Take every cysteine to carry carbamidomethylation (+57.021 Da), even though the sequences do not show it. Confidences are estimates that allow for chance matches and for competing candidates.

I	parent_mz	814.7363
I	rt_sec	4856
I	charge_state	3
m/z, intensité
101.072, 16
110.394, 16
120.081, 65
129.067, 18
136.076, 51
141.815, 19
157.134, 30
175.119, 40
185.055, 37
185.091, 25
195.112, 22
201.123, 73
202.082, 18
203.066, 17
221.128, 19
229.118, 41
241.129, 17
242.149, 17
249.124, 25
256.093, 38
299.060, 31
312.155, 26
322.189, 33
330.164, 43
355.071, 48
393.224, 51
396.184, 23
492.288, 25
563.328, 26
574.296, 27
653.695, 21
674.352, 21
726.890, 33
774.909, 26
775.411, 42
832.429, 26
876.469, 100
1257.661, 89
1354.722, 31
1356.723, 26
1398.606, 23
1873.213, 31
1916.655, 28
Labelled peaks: y1 +R = 175.12 | y2 +F = 322.19 | y3 +A = 393.22 | y4 +V = 492.29 | y5 +A = 563.33 | y8 +GQQ = 876.47 | y13 = 1257.66 | y14 +P = 1354.72 | y16++ +PP = 774.91 | b2 +DL = 229.12 | b3 +T = 330.16 | y6-NH3 = 674.35 | b3-H2O = 312.16 | a2 = 201.12 | internal GA = 129.07 | internal SP = 185.09 | internal PP = 195.11 | internal NS = 202.08 | internal TF-CO = 221.13 | internal AVA = 242.15 | internal TF = 249.12 | immonium Q = 101.07 | immonium F = 120.08 | y16++ isotope = 775.41
Ranked matches: {"DLTFENSSPPPPGGAVGQQAVAFR": "90%"}
Elemental formula: C108H164N30O35; Calculated monoisotopic mass: 2441.1975 Da; Precursor error: -4.3 ppm; Cleavages seen: 11 of 23; Protein's organism: Physcomitrium patens; Residues the ladder does not order: D1-L2, F4-S8, P12-V16, G17-Q19

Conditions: Species listed for the study: Physcomitrium patens and Arabidopsis thaliana. The peptides result from digestion with trypsin. The experiment used Q Exactive as its mass spectrometer.